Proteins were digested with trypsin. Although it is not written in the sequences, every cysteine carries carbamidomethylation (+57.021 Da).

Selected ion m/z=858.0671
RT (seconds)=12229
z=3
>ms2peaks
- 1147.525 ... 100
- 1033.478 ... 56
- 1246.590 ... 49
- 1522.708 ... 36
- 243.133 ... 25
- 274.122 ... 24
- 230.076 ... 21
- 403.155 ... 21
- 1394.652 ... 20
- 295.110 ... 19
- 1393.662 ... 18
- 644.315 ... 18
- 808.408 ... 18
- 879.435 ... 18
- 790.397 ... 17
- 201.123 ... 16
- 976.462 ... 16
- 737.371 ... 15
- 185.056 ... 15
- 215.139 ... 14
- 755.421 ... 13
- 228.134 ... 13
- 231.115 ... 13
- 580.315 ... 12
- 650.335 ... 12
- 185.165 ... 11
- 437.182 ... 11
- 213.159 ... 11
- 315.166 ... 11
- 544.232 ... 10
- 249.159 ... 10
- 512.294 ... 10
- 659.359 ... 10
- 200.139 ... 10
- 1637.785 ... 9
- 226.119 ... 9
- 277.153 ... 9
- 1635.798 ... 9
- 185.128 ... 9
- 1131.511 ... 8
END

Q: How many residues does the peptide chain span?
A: Its length is 22 residues.

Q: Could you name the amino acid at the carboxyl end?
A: R, that is, arginine.

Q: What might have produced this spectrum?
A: DNSNLYMVLEFVNGGEMFSHLR
Posterior probability: 99%

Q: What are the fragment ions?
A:
185.165,int. VL-CO
200.139,int. NL-CO
213.159,int. VL
215.139,int. LE-CO
228.134,int. NL
230.076,b2
231.115,int. MV
243.133,int. LE
249.159,int. LY-CO
277.153,int. LY
295.110,int. YM
315.166,int. SNL
512.294,y4
544.232,b5
659.359,y5
790.397,y6
976.462,y8
1033.478,y9
1147.525,y10
1246.590,y11
1393.662,y12
1522.708,y13
1635.798,y14